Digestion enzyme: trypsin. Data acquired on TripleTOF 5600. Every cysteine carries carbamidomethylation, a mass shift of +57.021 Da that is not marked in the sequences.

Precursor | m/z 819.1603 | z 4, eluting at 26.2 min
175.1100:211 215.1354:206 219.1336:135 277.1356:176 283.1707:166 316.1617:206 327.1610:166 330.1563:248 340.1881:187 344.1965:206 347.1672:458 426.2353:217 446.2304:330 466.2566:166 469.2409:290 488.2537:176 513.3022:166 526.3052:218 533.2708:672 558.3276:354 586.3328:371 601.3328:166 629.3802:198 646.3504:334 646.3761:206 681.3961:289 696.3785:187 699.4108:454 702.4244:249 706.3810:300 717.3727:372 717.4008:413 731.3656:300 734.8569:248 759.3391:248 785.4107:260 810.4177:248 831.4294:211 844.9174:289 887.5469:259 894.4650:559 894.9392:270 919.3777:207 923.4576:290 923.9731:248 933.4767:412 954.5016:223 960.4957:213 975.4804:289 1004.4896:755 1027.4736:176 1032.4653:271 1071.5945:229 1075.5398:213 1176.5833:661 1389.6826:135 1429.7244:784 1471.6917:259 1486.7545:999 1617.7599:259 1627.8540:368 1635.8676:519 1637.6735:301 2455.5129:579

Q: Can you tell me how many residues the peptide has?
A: Its length is 33 residues.

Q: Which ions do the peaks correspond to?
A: 347.1672 y3, 446.2304 y4, 533.2708 y5, 646.3504 y6, 717.4008 y7, 933.4767 y9, 1004.4896 y10, 1075.5398 y11, 1176.5833 y12, 1429.7244 y15, 1486.7545 y16, 340.1881 b3, 586.3328 b5, 699.4108 b6, 1071.5945 b10, 1389.6826 b13, 1617.7599 b15, 706.3810 y15-H2O(2+), 734.8569 y16-H2O(2+), 469.2409 b4-H2O, 681.3961 b6-H2O, 954.5016 b9-H2O, 215.1354 a2, 558.3276 a5, 344.1965 int PFV, 426.2353 int PGVTA, 601.3328 int PFVIGS

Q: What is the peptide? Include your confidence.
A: ELPFVIGSEVCGTVEAVGPGVTAADTAISVGDR (confidence 0.99)

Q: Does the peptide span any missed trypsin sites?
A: Zero.

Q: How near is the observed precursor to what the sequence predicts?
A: A theoretical m/z of 819.1631 puts the error at -3.5 ppm.

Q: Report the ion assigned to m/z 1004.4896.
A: The ion at m/z 1004.4896 is y10, corresponding to the last 10 residues (ADTAISVGDR), charge 1+.